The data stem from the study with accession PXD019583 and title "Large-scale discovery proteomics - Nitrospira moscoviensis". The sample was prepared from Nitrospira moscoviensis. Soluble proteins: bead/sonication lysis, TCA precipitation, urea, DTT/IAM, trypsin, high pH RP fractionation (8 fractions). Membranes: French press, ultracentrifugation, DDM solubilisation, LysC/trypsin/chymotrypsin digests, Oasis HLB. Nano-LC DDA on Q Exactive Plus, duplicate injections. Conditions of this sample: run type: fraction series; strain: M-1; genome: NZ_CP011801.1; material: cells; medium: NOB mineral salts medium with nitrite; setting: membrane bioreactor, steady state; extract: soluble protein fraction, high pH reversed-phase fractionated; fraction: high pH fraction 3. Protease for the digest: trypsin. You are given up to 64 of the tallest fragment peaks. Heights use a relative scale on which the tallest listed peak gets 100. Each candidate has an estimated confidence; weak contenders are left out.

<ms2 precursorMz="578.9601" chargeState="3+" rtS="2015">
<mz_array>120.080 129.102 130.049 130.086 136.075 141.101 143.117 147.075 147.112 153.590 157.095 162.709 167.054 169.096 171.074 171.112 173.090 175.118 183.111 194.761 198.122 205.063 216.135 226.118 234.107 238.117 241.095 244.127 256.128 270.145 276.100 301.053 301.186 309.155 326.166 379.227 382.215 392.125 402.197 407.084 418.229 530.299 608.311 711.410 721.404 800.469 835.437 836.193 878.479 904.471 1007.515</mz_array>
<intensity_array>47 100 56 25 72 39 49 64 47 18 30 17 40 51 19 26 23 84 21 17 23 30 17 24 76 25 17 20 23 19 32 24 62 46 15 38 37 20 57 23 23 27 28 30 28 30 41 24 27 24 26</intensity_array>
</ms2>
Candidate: RPQPEINATPASAPASQ - 0.99
Modifications: none
Calculated monoisotopic mass: 1733.8697 Da
Mass error: -6.4 ppm
Backbone bonds with an ion: 8 of 16
Protein's organism: Nitrospira moscoviensis
Order not fixed by the main ion series: R1-Q3, P4-E5, A8-T9, P10-A13, P14-A15
Fragment matches: 147.075: y(1) | 234.107: y(2) | 402.197: y(4) | 382.215: b(3) | 608.311: b(5) | 721.404: b(6) | 835.437: b(7) | 418.229: b(7)++ | 1007.515: b(9) | 130.049: y(1)-NH3 | 238.117: int. PAS-H2O | 256.128: int. PAS | 270.145: int. ATP